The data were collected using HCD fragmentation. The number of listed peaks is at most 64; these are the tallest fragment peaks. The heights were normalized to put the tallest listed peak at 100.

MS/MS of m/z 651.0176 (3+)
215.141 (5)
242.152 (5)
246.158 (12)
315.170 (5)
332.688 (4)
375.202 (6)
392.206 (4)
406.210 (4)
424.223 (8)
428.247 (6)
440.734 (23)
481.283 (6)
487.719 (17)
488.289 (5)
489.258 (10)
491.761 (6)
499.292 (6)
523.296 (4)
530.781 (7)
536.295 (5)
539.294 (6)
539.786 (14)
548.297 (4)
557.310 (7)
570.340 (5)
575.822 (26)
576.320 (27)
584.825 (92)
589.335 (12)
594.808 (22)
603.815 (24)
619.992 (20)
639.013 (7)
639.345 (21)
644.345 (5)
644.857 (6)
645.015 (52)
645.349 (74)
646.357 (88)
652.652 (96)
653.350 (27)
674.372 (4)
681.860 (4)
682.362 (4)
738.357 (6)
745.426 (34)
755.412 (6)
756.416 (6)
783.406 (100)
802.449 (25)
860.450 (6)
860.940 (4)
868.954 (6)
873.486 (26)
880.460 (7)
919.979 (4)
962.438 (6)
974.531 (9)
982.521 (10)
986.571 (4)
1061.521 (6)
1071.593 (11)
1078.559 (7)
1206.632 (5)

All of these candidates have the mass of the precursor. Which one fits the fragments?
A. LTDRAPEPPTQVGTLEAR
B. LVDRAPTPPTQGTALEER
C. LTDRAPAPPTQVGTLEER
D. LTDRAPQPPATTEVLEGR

Select A (LTDRAPEPPTQVGTLEAR).

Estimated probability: 0.99
Fragment assignments: 215.14: b2, 246.16: y2, 315.17: y6-NH3(2+), 375.20: y3, 392.21: b7(2+), 424.22: internal PPTQ, 440.73: b8(2+), 488.29: y4, 489.26: b9(2+), 530.78: b10-H2O(2+), 536.30: y10(2+), 539.29: b5-H2O, 539.79: b10(2+), 557.31: b5, 575.82: y11-H2O(2+), 576.32: y11-H2O(2+) 13C, 584.83: y11(2+), 589.34: y5, 594.81: b11-H2O(2+), 603.82: b11(2+), 644.35: b12-H2O(2+), 645.02: precursor-H2O(3+), 645.35: precursor-NH3(3+), 646.36: y6, 653.35: b12(2+), 681.86: b13(2+), 682.36: b13(2+) 13C, 745.43: y7, 755.41: a7, 783.41: b7, 860.45: y16-NH3(2+), 868.95: y16(2+), 873.49: y8, 880.46: b8, 974.53: y9, 1071.59: y10, 1078.56: b10, 1206.63: b11